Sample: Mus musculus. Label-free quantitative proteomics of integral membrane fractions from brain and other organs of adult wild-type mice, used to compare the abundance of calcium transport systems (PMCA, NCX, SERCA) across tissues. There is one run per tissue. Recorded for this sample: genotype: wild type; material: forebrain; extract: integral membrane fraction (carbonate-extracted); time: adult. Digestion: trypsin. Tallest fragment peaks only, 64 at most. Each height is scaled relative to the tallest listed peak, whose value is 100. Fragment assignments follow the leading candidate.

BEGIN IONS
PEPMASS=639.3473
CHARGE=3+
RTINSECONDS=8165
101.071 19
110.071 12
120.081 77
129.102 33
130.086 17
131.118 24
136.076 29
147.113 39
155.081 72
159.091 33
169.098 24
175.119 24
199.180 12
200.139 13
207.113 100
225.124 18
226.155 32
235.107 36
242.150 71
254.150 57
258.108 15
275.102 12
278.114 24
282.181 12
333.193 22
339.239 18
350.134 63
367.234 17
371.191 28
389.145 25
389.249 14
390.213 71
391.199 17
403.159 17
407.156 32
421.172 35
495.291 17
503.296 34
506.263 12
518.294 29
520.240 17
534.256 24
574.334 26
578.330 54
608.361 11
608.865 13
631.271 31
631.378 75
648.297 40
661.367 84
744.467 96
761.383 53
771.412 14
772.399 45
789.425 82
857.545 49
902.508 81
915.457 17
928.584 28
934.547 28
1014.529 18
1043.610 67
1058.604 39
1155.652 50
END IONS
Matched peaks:
147.113	y1
333.193	y2
390.213	y3
503.296	y4
574.334	y5
661.367	y6
789.425	y7
902.508	y8
1058.604	y10
1155.652	y11
578.330	y11^2
242.150	b2
371.191	b3
534.256	b4
648.297	b5
761.383	b6
915.457	b8
1014.529	b9
129.102	y1-18
130.086	y1-17
771.412	y7-18
772.399	y7-17
225.124	b2-17
631.271	b5-17
506.263	a4
155.081	internal-PG
254.150	internal-PGV
258.108	internal-QE
278.114	internal-YN
367.234	internal-IPGV
389.145	internal-EYN-18
391.199	internal-YNI
403.159	internal-QEY-18
407.156	internal-EYN
421.172	internal-QEY
495.291	internal-PGVIQ
520.240	internal-EYNI
101.071	imm(Q)
136.076	imm(Y)
159.091	imm(W)
Call: LQEYNIPGVIQSAIGWK (0.99)
Monoisotopic mass: 1915.0203 Da
Mass error: -0.1 ppm
Intensity explained: 62%
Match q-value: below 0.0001
Protein match: Phosphatidate cytidylyltransferase 2 (Cds2, Q99L43)
Measured neutral mass: 1915.020 Da